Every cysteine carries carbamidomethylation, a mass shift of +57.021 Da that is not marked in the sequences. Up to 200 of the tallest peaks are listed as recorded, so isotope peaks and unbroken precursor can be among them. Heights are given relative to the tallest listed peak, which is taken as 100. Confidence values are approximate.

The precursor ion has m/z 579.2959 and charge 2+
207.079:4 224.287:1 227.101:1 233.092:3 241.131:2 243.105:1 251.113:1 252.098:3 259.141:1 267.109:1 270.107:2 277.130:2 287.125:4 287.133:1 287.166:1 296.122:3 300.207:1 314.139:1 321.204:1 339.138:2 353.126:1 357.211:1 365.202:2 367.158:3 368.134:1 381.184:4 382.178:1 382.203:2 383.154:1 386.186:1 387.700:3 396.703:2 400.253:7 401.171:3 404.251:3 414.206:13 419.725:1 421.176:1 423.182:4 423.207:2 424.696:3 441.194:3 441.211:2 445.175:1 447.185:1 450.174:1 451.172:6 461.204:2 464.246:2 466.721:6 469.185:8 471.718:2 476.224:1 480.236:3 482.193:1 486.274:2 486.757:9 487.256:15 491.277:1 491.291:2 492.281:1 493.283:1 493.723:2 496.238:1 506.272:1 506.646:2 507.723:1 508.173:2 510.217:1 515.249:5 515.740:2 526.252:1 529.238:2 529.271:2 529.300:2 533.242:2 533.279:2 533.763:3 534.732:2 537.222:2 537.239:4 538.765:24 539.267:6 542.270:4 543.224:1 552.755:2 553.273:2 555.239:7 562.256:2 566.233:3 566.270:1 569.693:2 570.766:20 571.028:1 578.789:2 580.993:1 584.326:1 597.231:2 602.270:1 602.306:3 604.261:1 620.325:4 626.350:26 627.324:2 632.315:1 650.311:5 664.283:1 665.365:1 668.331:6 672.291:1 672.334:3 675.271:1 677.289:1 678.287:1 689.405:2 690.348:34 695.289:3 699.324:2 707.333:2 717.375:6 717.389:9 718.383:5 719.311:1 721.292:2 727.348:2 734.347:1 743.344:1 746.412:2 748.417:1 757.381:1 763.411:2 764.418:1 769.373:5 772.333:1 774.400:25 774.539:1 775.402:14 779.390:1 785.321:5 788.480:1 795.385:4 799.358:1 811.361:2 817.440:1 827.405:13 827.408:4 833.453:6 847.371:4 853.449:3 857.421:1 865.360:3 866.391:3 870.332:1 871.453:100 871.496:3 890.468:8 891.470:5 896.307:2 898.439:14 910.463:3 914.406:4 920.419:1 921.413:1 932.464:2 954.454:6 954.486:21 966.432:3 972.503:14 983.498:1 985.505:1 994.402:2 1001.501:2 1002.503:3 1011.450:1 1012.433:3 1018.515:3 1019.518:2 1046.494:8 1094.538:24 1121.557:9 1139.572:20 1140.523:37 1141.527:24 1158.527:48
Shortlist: {"GQTPGPESSIGK": "very high"}
PTMs: none; Molecular formula: C48H80N14O19; Mass error: +4.2 ppm; Intensity explained: 27%; Bonds covered: 8 of 11; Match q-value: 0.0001; Species: Caulobacter vibrioides; Measured neutral mass: 1156.577 Da
Peak annotations: 259.141 a3, 270.107 b3-NH3, 287.133 b3, 367.158 b4-NH3, 387.700 y8^2, 404.251 y4, 423.207 b5-H2O, 441.211 b5, 486.757 y10^2, 491.291 y5, 542.270 y11-NH3^2, 555.239 int. PGPESS, 602.306 y6-H2O, 620.325 y6, 717.375 y7, 718.383 y7 iso1, 757.381 y8-NH3, 774.400 y8, 775.402 y8 iso1, 853.449 y9-H2O, 871.453 y9, 954.454 b10, 954.486 y10-H2O, 972.503 y10

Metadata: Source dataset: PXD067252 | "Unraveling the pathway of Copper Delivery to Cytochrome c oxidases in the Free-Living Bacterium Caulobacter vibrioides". Material from Caulobacter vibrioides NA1000 was analysed. The sample: strain: NA1000; material: whole cells. Enzyme used for proteolysis: trypsin. Which instrument? timsTOF Pro.